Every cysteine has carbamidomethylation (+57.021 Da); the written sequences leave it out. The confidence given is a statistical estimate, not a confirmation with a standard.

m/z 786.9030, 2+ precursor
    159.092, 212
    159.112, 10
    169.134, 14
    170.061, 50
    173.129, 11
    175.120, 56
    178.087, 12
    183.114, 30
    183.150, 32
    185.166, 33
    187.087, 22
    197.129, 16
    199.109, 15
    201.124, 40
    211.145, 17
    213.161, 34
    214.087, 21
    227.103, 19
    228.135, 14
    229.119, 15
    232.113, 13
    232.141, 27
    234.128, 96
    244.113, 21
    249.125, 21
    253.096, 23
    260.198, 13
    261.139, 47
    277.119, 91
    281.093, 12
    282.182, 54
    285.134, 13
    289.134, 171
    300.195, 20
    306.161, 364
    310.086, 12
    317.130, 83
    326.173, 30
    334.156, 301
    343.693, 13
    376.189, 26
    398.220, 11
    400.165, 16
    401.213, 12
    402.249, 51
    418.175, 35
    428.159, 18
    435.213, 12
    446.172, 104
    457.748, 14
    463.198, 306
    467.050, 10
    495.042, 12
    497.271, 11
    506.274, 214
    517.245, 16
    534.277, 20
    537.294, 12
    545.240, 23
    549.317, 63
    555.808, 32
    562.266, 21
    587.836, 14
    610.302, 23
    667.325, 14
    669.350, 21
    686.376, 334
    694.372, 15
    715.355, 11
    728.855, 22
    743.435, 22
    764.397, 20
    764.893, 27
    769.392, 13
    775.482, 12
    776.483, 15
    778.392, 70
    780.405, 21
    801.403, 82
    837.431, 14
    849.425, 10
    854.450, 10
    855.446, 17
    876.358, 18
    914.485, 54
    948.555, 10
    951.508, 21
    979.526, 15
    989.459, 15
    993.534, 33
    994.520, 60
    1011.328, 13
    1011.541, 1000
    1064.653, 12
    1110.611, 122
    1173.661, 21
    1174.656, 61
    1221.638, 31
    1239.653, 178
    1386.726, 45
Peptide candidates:
- WFEVPLDHFGLGR, probability 0.99
Modifications: none
Theoretical neutral mass: 1571.7885 Da
Bond coverage: 11 of 12
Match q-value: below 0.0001
Precursor neutral mass: 1571.791 Da
Labelled peaks:
159.092: imm W
169.134: int(VP-CO)
175.120: y1
183.150: int(PL-CO)
197.129: int(VP)
201.124: int(EV-CO)
211.145: int(PL)
228.135: int(GLG)
229.119: int(EV)
232.141: y2
249.125: int(FE-CO)
253.096: int(DH)
277.119: int(FE)
285.134: int(HF)
306.161: a2
326.173: int(EVP)
334.156: b2
343.693: y6++
376.189: int(FEV)
400.165: int(DHF)
402.249: y4
457.748: y8++
463.198: b3
497.271: y9-H2O++
506.274: y9++
534.277: a4
549.317: y5
555.808: y10++
562.266: b4
610.302: int(PLDHF)
667.325: int(PLDHFG)
669.350: y6-NH3
686.376: y6
778.392: parent-NH3++
801.403: y7
914.485: y8
993.534: y9-H2O
994.520: y9-NH3
1011.541: y9
1110.611: y10
1221.638: y11-H2O
1239.653: y11
1386.726: y12

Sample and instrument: The sample under study is from Bombyx mori. Conditions of this sample: material: whole animal; time: pupa, day 3 post-pupation; stage: pupa. Proteins were proteolysed with trypsin. Run on Orbitrap Exploris 480, fragmented with HCD.